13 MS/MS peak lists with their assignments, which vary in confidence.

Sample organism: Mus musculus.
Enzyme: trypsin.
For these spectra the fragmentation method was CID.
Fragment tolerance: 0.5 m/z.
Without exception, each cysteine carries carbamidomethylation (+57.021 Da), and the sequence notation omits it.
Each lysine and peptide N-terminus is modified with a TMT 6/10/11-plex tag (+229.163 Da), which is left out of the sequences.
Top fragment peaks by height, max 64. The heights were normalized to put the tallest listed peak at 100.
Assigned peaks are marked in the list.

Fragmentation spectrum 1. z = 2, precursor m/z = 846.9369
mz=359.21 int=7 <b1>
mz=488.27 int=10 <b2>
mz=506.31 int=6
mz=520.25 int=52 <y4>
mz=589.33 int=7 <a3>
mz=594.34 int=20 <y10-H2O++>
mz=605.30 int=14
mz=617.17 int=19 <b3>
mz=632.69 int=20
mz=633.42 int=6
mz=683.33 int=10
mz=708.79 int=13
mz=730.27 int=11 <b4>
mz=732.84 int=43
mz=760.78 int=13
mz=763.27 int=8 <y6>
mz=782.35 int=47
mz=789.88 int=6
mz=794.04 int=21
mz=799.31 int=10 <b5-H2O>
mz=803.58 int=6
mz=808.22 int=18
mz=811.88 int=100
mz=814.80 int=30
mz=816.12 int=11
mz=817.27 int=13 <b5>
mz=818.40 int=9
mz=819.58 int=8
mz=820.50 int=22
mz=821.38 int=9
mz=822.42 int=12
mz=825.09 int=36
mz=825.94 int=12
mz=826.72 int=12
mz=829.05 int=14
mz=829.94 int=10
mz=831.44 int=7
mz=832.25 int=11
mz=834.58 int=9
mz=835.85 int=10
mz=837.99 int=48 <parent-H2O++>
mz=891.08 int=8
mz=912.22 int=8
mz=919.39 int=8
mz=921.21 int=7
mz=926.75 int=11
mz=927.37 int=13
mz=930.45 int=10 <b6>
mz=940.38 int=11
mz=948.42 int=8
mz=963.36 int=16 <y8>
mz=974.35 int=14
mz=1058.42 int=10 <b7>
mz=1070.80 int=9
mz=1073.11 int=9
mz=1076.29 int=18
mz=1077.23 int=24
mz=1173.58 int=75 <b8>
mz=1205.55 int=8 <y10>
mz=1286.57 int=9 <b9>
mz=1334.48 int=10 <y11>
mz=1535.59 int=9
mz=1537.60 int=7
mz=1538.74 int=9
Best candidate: EEELSLQDITMR
Conf.: 99%
Calculated monoisotopic mass: 1691.8603 Da
Precursor error: -0.6 ppm

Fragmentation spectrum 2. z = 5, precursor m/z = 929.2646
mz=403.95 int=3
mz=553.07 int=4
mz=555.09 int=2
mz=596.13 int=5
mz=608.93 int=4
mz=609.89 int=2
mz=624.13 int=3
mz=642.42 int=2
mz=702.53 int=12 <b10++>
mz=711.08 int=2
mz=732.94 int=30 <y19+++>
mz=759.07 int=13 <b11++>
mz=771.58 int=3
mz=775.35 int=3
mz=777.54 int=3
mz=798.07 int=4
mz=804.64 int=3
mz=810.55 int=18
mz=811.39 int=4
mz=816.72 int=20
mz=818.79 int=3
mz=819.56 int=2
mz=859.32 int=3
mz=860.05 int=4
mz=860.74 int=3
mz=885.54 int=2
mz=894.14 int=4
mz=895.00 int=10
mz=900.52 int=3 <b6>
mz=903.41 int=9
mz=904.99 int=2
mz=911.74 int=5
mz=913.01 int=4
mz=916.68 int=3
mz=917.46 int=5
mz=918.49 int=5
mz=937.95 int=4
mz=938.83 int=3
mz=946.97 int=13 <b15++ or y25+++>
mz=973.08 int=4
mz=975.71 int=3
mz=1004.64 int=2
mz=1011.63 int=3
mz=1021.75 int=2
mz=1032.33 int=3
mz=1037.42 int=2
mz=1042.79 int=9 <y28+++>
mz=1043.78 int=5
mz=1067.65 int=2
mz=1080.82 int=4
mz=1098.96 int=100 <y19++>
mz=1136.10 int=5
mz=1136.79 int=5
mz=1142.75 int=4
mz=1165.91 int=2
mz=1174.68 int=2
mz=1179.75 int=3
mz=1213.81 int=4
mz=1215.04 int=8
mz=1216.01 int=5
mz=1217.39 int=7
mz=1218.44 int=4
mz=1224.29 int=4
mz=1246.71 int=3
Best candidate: VQADEQFGIWLDSSSPEQTVPYLWSEETPTTPIGQAIHR
Conf.: 90%
Calculated monoisotopic mass: 4641.2866 Da
Precursor error: -0.0 ppm

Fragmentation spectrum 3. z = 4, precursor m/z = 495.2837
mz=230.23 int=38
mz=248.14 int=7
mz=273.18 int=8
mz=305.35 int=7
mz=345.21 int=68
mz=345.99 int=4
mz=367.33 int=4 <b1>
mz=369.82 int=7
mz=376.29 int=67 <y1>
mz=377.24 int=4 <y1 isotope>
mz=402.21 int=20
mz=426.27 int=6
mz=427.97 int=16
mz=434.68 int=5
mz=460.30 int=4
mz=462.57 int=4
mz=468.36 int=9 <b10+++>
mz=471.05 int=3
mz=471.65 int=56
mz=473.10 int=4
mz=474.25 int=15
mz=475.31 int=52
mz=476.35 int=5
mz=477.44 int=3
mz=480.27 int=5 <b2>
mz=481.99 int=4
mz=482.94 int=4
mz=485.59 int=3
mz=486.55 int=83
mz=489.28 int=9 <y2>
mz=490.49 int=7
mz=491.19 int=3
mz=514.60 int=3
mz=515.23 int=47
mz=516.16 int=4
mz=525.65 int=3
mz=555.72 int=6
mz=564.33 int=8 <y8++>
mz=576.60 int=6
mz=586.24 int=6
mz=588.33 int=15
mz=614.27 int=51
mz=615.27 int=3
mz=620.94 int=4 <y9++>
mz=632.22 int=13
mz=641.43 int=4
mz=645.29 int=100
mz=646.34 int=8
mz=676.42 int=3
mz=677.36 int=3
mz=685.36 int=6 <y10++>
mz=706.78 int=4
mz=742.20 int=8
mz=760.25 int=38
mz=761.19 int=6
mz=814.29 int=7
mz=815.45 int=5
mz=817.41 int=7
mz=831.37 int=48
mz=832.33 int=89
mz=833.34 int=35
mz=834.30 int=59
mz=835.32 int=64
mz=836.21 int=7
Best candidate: HLEELQANHTSLK
Conf.: 90%
Calculated monoisotopic mass: 1977.1049 Da
Precursor error: +0.4 ppm

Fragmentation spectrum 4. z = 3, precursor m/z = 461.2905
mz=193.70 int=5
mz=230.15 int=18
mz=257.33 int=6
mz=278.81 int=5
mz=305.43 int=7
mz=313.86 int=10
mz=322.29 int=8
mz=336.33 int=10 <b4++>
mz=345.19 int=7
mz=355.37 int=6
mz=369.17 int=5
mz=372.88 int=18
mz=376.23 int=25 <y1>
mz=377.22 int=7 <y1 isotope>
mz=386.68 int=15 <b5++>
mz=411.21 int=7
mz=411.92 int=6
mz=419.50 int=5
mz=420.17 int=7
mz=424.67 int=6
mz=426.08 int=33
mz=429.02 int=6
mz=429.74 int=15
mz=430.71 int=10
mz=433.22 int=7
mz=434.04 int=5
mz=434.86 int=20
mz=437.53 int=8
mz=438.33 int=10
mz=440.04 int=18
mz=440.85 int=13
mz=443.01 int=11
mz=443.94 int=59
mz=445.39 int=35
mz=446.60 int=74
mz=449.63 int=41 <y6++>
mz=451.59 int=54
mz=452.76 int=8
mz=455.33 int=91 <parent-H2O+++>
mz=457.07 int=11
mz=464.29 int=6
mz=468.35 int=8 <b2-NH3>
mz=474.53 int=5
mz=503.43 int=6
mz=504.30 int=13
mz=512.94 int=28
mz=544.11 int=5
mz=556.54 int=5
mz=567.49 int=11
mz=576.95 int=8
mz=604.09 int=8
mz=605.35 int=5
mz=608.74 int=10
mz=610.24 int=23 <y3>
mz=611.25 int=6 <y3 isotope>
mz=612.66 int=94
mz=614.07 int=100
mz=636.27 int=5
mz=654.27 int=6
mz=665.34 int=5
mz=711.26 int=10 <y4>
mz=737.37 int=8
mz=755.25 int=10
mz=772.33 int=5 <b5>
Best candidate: RVVSTFSK
Conf.: 95%
Calculated monoisotopic mass: 1380.8495 Da
Precursor error: +0.1 ppm

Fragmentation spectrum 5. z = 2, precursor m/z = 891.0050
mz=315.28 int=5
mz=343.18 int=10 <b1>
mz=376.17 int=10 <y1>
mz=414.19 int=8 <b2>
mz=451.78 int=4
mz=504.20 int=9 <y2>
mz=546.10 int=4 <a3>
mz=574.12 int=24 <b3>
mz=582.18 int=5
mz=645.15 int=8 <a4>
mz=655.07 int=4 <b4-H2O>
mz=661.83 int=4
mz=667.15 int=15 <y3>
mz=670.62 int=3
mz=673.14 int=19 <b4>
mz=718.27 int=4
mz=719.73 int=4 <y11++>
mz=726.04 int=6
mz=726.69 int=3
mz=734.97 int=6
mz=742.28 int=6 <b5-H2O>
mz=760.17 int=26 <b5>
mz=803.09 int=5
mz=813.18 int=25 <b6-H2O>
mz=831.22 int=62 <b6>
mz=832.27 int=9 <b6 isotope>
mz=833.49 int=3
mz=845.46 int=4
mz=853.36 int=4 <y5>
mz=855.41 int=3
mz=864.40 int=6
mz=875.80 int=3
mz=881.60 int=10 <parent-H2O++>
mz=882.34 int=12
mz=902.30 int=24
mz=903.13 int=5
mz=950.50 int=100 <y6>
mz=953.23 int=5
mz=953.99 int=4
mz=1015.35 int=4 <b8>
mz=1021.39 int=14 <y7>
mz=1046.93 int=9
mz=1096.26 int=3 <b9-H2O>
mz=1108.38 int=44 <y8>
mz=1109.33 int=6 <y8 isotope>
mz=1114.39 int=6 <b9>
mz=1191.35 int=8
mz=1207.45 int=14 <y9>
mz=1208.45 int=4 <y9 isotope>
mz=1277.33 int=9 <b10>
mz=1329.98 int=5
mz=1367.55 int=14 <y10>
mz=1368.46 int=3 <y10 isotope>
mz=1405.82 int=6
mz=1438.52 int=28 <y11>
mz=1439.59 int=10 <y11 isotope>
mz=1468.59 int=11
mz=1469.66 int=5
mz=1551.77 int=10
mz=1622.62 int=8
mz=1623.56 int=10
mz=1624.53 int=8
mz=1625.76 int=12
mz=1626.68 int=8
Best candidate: IACVSAPSVYQK
Conf.: 99%
Calculated monoisotopic mass: 1779.9959 Da
Precursor error: -0.2 ppm

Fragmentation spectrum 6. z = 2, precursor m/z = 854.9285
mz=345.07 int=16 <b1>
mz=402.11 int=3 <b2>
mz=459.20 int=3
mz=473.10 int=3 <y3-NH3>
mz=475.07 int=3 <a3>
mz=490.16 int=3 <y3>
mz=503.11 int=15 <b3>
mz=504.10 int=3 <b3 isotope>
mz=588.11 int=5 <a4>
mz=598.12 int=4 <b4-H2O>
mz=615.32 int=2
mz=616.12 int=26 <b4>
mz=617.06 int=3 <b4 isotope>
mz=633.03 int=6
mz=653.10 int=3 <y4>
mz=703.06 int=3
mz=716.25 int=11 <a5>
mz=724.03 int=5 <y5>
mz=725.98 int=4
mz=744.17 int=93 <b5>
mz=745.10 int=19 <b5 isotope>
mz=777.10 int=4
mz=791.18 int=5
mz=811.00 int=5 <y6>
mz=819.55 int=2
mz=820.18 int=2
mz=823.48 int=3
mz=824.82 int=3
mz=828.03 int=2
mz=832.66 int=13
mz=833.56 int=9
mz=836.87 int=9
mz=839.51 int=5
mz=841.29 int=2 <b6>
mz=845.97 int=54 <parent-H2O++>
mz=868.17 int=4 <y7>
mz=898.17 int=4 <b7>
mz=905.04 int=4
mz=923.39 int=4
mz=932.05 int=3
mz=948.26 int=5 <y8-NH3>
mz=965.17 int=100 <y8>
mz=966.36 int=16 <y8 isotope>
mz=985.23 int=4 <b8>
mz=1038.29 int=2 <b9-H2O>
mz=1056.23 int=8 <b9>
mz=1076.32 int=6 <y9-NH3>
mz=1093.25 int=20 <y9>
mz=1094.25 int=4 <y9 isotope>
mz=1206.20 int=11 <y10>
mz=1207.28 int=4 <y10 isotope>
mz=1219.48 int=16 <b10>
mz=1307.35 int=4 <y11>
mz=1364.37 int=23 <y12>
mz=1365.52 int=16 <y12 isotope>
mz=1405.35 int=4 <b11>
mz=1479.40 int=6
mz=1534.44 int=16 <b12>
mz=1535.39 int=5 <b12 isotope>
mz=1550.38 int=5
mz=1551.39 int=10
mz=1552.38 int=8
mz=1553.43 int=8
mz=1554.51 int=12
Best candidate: DGTLQPGSAYWER
Conf.: 99%
Calculated monoisotopic mass: 1707.8419 Da
Precursor error: +0.3 ppm

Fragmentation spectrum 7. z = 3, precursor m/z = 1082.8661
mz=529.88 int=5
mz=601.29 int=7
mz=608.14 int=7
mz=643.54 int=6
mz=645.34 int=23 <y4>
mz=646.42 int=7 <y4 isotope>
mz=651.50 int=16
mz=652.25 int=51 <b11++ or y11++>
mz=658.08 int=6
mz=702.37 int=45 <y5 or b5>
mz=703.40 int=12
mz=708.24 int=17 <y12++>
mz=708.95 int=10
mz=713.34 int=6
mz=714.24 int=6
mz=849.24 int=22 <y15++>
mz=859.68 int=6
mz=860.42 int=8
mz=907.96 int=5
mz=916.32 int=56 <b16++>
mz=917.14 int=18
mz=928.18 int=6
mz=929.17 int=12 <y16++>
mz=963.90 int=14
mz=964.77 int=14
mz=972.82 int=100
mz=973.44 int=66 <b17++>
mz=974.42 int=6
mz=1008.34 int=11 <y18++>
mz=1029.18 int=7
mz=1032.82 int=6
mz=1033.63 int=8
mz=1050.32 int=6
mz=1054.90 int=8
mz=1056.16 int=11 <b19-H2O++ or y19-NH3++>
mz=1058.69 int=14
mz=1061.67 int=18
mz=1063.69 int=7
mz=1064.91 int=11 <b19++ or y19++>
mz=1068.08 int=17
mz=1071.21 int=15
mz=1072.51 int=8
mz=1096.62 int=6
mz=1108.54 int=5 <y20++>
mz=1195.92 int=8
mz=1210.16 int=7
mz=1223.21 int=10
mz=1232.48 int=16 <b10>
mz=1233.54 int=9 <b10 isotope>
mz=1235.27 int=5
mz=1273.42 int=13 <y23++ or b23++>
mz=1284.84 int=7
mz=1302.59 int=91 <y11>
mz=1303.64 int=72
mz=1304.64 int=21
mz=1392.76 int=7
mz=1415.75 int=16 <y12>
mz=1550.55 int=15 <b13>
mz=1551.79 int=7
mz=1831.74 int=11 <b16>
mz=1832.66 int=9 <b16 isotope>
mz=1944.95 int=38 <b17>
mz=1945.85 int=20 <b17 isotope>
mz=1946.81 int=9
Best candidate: DEGGNDQSSLASCPALIPSTDSLGPGDK
Conf.: 90%
Calculated monoisotopic mass: 3245.5764 Da
Precursor error: +0.0 ppm

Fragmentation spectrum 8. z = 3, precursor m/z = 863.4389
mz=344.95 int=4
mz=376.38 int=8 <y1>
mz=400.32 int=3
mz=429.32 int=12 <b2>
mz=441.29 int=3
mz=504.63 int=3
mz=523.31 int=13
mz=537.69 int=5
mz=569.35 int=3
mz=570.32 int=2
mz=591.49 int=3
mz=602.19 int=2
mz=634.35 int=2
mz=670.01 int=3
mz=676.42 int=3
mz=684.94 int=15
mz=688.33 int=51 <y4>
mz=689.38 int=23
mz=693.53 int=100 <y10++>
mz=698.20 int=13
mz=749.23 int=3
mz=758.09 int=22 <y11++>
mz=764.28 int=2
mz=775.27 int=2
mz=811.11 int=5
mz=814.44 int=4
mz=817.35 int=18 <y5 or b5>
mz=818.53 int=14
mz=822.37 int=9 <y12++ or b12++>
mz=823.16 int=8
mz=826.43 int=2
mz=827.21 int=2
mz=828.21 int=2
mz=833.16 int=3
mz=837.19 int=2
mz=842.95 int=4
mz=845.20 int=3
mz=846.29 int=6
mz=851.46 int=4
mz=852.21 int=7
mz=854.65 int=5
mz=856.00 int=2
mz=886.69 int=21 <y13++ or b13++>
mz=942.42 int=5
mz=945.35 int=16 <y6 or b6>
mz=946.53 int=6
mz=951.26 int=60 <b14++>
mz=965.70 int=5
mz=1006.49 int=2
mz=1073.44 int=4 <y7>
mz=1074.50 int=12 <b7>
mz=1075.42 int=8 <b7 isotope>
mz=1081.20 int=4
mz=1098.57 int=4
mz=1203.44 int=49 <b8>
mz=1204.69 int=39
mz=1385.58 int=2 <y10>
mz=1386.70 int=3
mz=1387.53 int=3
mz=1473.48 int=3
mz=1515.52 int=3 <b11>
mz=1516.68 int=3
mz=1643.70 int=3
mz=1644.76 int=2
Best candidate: AQPYQQEEPSQQQEPSQK
Conf.: 99%
Calculated monoisotopic mass: 2587.2920 Da
Precursor error: +1.1 ppm

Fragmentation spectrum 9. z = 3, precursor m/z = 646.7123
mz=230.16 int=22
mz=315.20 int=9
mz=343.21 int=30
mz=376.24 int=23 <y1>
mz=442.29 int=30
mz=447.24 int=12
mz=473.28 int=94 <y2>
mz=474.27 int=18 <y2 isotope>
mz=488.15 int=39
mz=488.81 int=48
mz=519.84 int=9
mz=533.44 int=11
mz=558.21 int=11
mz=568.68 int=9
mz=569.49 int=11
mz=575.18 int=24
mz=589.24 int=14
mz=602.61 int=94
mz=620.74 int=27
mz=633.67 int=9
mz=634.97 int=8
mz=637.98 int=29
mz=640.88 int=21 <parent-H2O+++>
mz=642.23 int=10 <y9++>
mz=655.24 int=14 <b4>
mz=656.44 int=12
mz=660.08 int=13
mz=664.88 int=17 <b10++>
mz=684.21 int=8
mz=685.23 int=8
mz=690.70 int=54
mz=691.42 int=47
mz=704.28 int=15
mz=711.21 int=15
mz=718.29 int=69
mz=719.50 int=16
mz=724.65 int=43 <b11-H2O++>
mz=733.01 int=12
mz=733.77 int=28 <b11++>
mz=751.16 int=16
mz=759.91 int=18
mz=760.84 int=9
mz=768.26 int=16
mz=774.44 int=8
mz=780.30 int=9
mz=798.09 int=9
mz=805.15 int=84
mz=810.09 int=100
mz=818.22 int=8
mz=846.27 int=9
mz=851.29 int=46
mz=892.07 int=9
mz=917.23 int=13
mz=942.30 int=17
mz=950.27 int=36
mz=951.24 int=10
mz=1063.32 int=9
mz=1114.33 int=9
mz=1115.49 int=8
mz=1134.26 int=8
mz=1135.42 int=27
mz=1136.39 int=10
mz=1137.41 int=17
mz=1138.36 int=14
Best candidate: AQILICGEITHPK
Conf.: 95%
Calculated monoisotopic mass: 1937.1174 Da
Precursor error: -1.2 ppm

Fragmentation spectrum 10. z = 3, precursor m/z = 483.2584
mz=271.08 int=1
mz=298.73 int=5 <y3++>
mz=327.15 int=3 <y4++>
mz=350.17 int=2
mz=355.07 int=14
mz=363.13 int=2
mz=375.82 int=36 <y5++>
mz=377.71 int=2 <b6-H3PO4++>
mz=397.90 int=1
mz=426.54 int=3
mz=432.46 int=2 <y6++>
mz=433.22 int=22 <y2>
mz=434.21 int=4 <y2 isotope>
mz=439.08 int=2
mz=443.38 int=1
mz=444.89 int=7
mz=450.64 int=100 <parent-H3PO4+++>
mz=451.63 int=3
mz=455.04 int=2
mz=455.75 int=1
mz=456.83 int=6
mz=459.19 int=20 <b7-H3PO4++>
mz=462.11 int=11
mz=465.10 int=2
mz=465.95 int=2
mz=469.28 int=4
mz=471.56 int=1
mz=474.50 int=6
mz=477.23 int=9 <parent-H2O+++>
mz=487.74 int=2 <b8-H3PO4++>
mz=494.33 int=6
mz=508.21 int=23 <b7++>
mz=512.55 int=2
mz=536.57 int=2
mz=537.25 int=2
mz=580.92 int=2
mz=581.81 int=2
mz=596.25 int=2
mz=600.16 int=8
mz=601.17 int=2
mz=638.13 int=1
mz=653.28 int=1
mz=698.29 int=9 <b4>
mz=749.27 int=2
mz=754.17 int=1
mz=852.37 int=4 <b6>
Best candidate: TSS(+79.97)LPGYGK
Conf.: 50%
Close rivals: TS(+79.97)SLPGYGK (30%); T(+79.97)SSLPGYGK (15%)
Too few site-determining ions to place the modification firmly.

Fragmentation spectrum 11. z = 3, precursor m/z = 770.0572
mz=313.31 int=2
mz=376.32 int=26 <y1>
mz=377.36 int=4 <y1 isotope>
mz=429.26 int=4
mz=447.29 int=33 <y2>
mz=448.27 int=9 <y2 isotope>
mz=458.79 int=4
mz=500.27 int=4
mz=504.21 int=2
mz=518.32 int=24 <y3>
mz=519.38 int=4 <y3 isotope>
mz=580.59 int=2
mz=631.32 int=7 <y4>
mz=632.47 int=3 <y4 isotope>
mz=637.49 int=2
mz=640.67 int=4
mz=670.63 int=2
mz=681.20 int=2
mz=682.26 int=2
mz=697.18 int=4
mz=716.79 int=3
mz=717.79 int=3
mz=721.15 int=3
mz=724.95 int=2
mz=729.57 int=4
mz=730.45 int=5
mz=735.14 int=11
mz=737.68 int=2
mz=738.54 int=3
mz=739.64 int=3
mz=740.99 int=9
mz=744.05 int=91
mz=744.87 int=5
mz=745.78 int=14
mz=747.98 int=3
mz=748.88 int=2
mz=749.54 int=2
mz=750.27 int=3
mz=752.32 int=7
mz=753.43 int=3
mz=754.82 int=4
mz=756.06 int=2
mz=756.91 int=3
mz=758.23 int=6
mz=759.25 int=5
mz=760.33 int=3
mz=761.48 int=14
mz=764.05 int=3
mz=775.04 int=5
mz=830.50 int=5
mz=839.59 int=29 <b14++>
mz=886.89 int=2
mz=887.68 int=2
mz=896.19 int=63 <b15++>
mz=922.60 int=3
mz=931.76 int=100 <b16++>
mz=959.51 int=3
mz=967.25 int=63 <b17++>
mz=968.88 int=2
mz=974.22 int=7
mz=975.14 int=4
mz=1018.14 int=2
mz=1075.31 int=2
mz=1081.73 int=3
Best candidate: LEDNDSATSEADAEIAAK
Conf.: 90%
Calculated monoisotopic mass: 2307.1484 Da
Precursor error: +0.6 ppm

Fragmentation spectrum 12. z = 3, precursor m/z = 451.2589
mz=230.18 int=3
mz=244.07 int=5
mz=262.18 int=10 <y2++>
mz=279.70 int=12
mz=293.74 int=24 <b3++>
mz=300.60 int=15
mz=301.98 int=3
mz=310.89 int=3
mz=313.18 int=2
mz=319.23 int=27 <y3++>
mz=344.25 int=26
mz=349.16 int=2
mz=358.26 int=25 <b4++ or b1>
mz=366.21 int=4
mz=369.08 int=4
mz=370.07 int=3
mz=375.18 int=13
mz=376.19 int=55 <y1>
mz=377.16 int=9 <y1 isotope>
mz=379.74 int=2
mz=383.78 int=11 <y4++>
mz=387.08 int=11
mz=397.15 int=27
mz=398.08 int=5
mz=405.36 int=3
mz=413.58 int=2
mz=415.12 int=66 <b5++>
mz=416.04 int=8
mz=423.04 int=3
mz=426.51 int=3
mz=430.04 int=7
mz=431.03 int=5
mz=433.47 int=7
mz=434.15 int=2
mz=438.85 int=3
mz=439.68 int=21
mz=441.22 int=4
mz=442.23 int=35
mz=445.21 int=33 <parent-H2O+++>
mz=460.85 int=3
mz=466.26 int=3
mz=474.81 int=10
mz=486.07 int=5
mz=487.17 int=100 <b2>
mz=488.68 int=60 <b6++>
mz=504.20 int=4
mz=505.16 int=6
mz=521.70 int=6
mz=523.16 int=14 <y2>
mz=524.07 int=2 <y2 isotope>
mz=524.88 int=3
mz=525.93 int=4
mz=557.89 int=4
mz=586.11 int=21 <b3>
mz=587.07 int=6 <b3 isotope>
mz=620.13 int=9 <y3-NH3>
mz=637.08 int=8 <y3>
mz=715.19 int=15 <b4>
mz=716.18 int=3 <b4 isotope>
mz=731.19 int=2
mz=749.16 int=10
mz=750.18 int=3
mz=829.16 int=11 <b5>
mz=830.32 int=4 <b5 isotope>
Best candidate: QEVENFK
Conf.: 99%
Calculated monoisotopic mass: 1350.7549 Da
Precursor error: -0.0 ppm

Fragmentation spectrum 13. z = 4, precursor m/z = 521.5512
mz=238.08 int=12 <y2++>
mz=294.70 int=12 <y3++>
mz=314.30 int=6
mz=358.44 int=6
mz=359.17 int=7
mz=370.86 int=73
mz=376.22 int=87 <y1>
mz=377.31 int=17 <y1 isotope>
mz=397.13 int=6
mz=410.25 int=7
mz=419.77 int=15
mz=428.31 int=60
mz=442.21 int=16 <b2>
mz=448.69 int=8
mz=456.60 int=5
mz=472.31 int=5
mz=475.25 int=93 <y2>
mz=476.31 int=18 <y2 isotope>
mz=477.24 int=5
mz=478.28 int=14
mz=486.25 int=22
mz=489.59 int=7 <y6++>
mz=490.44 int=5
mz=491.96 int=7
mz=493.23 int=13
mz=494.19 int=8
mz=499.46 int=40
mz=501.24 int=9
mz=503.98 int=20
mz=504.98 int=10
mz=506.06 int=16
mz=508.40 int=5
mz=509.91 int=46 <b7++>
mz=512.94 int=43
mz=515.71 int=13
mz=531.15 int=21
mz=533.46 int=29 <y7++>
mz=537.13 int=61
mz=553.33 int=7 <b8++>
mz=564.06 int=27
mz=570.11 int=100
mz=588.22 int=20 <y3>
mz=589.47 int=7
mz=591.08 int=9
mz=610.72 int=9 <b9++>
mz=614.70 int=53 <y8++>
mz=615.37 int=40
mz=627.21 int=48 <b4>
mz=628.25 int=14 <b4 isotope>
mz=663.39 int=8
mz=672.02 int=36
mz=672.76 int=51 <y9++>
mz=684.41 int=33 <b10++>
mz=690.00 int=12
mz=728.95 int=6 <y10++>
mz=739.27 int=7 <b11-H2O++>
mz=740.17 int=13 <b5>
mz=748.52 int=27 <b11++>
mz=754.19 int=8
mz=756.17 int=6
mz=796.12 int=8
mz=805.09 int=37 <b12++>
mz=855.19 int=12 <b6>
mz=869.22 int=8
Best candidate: VIANLDYSDFQIVK
Conf.: 99%
Calculated monoisotopic mass: 2082.1767 Da
Precursor error: -0.5 ppm